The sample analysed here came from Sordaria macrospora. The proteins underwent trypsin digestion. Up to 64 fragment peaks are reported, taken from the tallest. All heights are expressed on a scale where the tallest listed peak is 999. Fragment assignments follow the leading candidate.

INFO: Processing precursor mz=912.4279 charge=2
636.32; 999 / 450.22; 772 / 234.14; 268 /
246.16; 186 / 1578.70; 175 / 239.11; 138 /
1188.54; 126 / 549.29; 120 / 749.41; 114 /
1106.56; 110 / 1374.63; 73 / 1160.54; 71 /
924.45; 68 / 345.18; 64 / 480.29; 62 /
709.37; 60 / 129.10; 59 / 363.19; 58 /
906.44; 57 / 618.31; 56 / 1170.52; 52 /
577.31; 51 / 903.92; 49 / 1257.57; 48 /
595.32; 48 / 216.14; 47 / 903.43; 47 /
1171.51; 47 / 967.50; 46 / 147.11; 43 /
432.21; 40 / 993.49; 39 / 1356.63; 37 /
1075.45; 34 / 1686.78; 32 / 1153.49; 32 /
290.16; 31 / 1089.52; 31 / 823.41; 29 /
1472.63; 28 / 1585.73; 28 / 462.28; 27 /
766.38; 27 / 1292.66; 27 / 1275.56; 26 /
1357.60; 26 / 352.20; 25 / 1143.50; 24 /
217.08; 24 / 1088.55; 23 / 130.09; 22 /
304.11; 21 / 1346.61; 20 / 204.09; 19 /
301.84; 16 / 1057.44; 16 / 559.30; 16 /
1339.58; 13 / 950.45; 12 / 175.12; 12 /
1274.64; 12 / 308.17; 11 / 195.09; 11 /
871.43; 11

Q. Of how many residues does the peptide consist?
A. 17 residues.

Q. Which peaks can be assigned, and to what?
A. 147.11 y1; 234.14 y2; 363.19 y3; 450.22 y4; 549.29 y5; 636.32 y6; 749.41 y7; 1472.63 y14; 1585.73 y15; 1686.78 y16; 239.11 b2; 352.20 b3; 480.29 b4; 595.32 b5; 709.37 b6; 766.38 b7; 823.41 b8; 924.45 b9; 1075.45 b10; 1188.54 b11; 1275.56 b12; 1374.63 b13; 129.10 y1-H2O; 130.09 y1-NH3; 216.14 y2-H2O; 345.18 y3-H2O; 432.21 y4-H2O; 618.31 y6-H2O; 462.28 b4-H2O; 577.31 b5-H2O; 906.44 b9-H2O; 1057.44 b10-H2O; 1170.52 b11-H2O; 1171.51 b11-NH3; 1257.57 b12-H2O; 1356.63 b13-H2O; 1357.60 b13-NH3; 1160.54 a11; 903.43 prec-H2O²⁺; 903.92 prec-NH3²⁺; 217.08 internal SE; 304.11 internal SES

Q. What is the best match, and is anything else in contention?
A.
- HTLKDNGGTC(triox)ISVSESK: 90%